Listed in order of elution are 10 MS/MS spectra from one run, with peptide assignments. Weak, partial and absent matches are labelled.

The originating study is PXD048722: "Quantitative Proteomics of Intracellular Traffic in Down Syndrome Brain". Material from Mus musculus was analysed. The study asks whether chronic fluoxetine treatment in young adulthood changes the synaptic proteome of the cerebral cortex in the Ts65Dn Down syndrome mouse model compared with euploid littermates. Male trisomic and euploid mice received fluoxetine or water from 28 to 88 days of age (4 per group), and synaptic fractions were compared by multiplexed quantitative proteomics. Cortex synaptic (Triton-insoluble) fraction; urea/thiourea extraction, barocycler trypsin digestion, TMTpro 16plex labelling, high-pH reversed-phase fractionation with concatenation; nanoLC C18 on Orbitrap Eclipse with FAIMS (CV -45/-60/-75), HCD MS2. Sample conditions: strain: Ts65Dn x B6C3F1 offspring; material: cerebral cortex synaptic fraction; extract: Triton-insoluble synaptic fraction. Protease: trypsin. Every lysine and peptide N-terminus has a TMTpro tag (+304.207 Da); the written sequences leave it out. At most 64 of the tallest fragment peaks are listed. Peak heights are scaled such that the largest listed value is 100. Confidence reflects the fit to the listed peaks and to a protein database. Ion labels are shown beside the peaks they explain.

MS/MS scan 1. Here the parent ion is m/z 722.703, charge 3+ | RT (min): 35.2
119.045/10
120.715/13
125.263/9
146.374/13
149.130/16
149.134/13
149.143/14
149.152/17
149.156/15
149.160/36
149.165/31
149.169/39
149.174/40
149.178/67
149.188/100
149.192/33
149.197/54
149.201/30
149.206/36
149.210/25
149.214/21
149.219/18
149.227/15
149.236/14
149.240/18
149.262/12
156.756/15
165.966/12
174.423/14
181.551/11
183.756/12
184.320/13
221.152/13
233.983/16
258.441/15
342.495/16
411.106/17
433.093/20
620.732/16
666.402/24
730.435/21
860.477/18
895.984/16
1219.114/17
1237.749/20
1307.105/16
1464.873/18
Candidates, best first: no confident match

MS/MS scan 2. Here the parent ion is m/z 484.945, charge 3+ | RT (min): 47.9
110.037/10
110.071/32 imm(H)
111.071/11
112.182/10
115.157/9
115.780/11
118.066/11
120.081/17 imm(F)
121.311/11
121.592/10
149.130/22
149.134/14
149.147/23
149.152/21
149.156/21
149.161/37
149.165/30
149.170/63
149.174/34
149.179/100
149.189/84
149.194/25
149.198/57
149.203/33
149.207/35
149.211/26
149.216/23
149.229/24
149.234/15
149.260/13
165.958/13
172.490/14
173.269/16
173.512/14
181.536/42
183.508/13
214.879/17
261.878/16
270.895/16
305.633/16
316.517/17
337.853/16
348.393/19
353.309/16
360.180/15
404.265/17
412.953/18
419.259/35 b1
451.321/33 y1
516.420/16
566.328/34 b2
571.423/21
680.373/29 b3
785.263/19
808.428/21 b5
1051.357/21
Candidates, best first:
1) NFNAGGHK: tentative, 60%
2) something unlisted: tentative, 40%

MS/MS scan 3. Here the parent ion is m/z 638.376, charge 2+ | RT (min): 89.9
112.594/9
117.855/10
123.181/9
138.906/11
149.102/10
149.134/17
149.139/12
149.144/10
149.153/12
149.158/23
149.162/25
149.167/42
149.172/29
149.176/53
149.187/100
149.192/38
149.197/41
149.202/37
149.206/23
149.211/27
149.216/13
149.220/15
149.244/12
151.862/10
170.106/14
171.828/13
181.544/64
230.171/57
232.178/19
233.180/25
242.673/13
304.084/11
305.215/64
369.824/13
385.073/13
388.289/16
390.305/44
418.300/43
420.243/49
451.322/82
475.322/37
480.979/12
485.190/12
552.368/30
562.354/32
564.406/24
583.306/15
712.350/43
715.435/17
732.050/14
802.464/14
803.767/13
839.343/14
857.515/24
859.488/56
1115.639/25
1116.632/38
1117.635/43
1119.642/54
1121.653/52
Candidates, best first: unknown

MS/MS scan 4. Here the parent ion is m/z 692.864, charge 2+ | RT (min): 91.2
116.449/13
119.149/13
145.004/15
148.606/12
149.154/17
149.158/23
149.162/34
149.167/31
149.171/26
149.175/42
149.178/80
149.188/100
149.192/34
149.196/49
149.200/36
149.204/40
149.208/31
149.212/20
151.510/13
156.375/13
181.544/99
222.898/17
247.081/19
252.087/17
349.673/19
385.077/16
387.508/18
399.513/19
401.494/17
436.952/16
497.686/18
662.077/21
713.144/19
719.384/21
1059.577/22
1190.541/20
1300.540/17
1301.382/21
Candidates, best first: unknown

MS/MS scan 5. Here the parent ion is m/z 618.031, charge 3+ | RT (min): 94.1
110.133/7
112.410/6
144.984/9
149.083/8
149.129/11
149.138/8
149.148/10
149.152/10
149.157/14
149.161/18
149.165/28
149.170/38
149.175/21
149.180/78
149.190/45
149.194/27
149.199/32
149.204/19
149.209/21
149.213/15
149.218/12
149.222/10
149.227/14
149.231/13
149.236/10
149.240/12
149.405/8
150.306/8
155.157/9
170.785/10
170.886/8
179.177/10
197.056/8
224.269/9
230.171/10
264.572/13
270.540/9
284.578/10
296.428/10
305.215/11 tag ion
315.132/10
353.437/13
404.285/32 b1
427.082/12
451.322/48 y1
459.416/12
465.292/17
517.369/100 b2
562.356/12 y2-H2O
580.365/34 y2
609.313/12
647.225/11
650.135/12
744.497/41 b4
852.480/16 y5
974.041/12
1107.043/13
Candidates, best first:
1) VLVQNAAGSQEK: good, 90%
Calculated monoisotopic mass: 1851.0711 Da

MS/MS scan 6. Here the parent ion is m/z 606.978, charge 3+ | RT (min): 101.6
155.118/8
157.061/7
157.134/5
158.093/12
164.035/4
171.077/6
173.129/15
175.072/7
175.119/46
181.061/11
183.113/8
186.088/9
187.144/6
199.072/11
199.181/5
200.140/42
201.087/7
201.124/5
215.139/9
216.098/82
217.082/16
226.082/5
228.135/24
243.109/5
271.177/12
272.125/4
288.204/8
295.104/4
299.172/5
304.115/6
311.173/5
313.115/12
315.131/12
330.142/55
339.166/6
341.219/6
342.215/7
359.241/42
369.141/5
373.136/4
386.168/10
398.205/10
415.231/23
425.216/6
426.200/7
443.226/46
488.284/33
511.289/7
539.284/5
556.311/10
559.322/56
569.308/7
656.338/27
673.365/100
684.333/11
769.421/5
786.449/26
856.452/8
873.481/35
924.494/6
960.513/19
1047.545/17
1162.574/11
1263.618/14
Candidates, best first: no reliable match

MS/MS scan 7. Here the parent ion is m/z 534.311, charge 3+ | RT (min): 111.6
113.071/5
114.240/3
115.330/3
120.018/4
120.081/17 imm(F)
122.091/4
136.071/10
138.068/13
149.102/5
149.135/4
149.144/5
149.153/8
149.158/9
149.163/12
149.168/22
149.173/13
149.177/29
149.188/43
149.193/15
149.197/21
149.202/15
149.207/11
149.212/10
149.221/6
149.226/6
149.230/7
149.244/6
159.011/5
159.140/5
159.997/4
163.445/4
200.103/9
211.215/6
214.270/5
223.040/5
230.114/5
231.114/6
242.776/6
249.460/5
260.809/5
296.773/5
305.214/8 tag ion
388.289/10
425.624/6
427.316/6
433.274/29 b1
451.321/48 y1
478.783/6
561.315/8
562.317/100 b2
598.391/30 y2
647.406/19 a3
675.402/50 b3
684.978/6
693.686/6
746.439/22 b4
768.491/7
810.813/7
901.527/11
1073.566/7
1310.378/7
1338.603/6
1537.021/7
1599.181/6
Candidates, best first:
1) QEIAQEFK: good, 90%
Calculated monoisotopic mass: 1599.9118 Da

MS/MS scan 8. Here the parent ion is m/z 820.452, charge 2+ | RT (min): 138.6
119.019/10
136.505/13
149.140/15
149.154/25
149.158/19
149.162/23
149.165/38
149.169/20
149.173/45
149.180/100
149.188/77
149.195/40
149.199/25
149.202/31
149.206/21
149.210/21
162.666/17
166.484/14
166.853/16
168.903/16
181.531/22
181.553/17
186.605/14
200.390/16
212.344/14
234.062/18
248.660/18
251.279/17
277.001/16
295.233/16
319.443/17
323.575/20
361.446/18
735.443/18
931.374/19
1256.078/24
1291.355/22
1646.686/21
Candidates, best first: unidentified

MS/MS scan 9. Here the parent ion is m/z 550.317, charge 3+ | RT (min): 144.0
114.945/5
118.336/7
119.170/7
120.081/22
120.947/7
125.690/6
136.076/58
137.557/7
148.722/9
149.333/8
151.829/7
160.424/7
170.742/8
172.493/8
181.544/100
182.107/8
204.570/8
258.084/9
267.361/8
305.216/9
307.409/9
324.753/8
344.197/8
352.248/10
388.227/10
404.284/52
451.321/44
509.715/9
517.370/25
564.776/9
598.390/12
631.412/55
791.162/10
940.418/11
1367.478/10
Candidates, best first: not identified

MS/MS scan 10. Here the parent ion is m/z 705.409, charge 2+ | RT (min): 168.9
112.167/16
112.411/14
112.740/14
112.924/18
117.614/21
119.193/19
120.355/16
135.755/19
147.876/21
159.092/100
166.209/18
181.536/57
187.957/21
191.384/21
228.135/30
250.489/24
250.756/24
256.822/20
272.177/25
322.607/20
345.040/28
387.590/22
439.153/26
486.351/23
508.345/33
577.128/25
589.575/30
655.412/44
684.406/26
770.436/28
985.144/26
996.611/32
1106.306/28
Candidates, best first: no confident match